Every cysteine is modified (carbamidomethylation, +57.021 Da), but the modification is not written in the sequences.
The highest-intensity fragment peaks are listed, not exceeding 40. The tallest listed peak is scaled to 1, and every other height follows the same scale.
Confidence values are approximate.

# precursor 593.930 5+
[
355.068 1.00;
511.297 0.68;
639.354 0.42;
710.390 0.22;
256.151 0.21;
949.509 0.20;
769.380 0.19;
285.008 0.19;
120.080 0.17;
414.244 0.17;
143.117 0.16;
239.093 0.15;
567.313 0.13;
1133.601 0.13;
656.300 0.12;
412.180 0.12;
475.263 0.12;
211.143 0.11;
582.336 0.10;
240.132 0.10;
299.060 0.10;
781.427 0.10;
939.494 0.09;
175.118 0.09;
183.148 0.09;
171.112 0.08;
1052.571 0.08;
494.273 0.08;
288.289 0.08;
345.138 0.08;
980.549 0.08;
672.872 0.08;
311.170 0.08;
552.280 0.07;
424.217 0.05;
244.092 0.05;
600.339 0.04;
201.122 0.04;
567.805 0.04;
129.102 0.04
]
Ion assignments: F immonium at 120.080 | int. LG-CO at 143.117 | int. LG at 171.112 | y1 at 175.118 | int. LP-CO at 183.148 | int. LP at 211.143 | int. AAP at 240.132 | int. NE at 244.092 | y5 2+ at 256.151 | int. PAAA at 311.170 | int. TNE at 345.138 | b5 at 412.180 | y4 at 414.244 | int. PSPAA at 424.217 | y11 2+ at 475.263 | y5-NH3 at 494.273 | y5 at 511.297 | y6 at 582.336 | y7 at 639.354 | b7 at 656.300 | y8 at 710.390 | b8 at 769.380 | y9 at 781.427 | b10 at 939.494 | y11 at 949.509 | b11 at 1052.571 | y13 at 1133.601
Peptide call: GPDAAPFLLGLLTNELPLPSPAAAGAPPAAR
Estimated probability: 0.90
Also possible: none found
Calculated monoisotopic mass: 2964.6073 Da
Protein match: Iron-sulfur cluster assembly factor IBA57, mitochondrial (IBA57, Q5T440)
Protein positions: 63-93
Protein's organism: Homo sapiens
Measured neutral mass: 2964.614 Da

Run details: The sample was taken from Homo sapiens. Recorded for this sample: run type: fraction series; strain: HEK293; material: cells; dose: 1 mg peptide; fraction: 02. Cleavage enzyme: trypsin. The fragmentation method was HCD.